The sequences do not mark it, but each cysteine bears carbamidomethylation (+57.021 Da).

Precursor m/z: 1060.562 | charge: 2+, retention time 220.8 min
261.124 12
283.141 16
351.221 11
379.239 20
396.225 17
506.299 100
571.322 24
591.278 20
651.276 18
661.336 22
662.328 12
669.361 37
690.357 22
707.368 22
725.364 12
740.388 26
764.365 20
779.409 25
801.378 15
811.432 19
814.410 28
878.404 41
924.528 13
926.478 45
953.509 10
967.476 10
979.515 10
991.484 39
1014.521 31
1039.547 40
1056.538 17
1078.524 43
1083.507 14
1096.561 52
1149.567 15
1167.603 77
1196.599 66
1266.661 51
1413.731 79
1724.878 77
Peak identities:
int(YP) 261.124
int(PAN) 283.141
b4 396.225
y4 506.299
b6-NH3 591.278
y5 669.361
b7-NH3 690.357
b7 707.368
y6 740.388
y7 811.432
y15++ 814.410
y8 924.528
b9 953.509
y9 1039.547
y10 1096.561
y11 1167.603
b12 1196.599
y12 1266.661
y13 1413.731
y16 1724.878
Proposed peptides:
1. LPANPDVFVAGDIAAYPYVK (0.99)
Formula: C101H150N22O28; Cleavages seen: 12 of 19; Protein match: Pyridine nucleotide-disulfide oxidoreductase domain-containing protein (BN1205_040660, B6KNZ3); Location: 508-527; Neutral mass: 2119.109 Da; Residues the ladder does not order: L1-N4, D6-V7, P17-K20

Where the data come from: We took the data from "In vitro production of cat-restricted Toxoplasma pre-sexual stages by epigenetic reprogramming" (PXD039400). Species in the dataset: Homo sapiens and Toxoplasma gondii RH. Experimental condition: strain: RH AP2XII-1 mAID / AP2XI-2 mAID; material: infected human foreskin fibroblast cells; genotype: AP2XII-1 and AP2XI-2 conditional double knockdown (auxin-inducible degron); treatment: indole-3-acetic acid (AP2 depletion); time: 48 h; medium: DMEM with 10% fetal bovine serum. Digestion of the proteins employed trypsin. What were the spectra measured on? Q Exactive HF.